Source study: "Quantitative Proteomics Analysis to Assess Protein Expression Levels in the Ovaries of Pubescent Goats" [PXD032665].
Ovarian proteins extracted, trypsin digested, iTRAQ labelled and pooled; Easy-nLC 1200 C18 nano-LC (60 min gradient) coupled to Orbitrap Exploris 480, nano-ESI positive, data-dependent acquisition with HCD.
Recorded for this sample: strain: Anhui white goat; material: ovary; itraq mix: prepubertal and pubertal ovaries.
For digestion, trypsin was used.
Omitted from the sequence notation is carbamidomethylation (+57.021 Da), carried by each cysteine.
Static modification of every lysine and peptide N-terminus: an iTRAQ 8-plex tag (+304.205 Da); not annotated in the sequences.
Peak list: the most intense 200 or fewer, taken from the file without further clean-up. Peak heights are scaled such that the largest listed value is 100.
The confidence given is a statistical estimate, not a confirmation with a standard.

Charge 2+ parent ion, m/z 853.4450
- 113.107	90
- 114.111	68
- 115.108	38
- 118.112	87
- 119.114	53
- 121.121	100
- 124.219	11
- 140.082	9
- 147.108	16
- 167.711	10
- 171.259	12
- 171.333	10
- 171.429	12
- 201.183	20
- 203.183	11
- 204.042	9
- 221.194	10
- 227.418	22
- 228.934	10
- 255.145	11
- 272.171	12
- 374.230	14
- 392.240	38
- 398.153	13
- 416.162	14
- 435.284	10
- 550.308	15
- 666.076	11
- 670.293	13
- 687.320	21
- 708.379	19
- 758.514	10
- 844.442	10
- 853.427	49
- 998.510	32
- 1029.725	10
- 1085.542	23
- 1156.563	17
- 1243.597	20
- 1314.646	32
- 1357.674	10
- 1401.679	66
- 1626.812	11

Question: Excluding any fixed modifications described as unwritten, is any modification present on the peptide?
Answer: Modifications to report: none.

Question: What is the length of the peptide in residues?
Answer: 14 residues long.

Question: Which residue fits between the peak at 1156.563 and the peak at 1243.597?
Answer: Peak-to-peak difference 87.034; matches serine (S), residue mass 87.032.

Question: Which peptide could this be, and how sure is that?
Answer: SASASPLTPCSAPR [99%]

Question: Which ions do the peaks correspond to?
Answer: 113.107: reporter ion; 114.111: reporter ion; 115.108: reporter ion; 118.112: reporter ion; 119.114: reporter ion; 121.121: reporter ion; 255.145: y2-NH3; 272.171: y2; 392.240: b1; 435.284: a2; 550.308: b3; 670.293: y6-NH3; 687.320: y6; 708.379: b5; 844.442: prec-H2O(2+); 998.510: y9; 1085.542: y10; 1156.563: y11; 1243.597: y12; 1314.646: y13

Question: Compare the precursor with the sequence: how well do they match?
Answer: That is an error of -1.0 ppm, since the calculated m/z is 853.4459.

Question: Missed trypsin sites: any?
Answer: Zero.